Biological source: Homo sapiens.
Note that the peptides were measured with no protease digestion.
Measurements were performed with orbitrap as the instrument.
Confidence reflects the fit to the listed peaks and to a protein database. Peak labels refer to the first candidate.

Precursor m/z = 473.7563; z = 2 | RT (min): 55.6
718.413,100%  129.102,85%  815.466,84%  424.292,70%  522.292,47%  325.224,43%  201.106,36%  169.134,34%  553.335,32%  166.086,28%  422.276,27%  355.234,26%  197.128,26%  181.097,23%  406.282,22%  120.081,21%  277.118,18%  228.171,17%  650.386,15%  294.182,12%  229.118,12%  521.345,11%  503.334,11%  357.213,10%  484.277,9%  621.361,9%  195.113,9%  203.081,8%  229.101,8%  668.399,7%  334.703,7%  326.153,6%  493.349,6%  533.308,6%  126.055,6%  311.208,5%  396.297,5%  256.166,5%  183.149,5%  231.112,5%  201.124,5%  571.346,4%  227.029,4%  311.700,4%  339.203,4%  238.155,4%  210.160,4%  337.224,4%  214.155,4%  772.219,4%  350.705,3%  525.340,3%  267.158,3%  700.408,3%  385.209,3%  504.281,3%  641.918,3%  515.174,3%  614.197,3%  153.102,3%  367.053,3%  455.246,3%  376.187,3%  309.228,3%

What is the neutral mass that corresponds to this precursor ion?
In daltons, 945.498, from (m/z − 1.00728) × 2.

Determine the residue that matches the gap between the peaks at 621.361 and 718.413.
The residue matching the gap of 97.052 is proline (P), residue mass 97.053.

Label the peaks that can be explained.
{"y1 +F": 166.086, "y4 +KVE": 522.292, "y5 +V": 621.361, "y6 +P": 718.413, "y7 +P": 815.466, "b2 +MP": 229.101, "b3 +P": 326.153, "y2-H2O": 277.118, "y3-H2O": 376.187, "y4-H2O": 504.281, "y6-H2O": 700.408, "y6-H2O^2": 350.705, "a2": 201.106, "int PPV": 294.182, "int PVK": 325.224, "int KVE-H2O": 339.203, "int KVE": 357.213, "int PPVK": 422.276, "int PVKV": 424.292, "int PPVKV": 521.345, "int PVKVE": 553.335, "int PPVKVE": 650.386, "imm. F": 120.081}

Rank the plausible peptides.
MPPVKVEF (prob. 99%)

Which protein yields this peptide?
Collagen alpha-3(VI) chain (COL6A3, P12111), residues 2680 to 2687.